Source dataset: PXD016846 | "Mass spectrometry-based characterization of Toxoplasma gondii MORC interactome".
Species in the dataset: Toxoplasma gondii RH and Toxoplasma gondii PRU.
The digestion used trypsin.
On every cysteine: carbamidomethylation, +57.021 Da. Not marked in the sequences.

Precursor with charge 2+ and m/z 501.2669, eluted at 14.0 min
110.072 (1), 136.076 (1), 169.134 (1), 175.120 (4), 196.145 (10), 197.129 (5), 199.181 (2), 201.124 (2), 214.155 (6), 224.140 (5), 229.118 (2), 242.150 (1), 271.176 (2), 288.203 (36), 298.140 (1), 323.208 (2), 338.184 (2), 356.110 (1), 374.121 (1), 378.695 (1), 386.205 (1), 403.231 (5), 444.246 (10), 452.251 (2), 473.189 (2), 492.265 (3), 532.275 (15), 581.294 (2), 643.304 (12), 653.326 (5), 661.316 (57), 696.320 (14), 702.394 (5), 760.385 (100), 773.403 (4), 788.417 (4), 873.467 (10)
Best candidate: QIVEEDLR
Reliability: secure, 99%
Modified residues: none
Explained intensity: 85%
Cleavages seen: 7 of 7
From protein: glutamine--tRNA ligase (BN1205_007070, B6KTZ0)
Precursor neutral mass: 1000.519 Da
Order not fixed by the main ion series: none
Labelled peaks: y1 (175.120) | internal VE-CO (201.124) | a2 (214.155) | b2-H2O (224.140) | internal VE (229.118) | b2 (242.150) | y2-NH3 (271.176) | y2 (288.203) | b3-H2O (323.208) | internal EED-H2O (356.110) | internal EED (374.121) | y3-NH3 (386.205) | y3 (403.231) | b4-H2O (452.251) | internal VEED (473.189) | parent-H2O 2+ (492.265) | y4 (532.275) | b5-H2O (581.294) | y5-H2O (643.304) | y5 (661.316) | b6-H2O (696.320) | y6 (760.385) | y7 (873.467)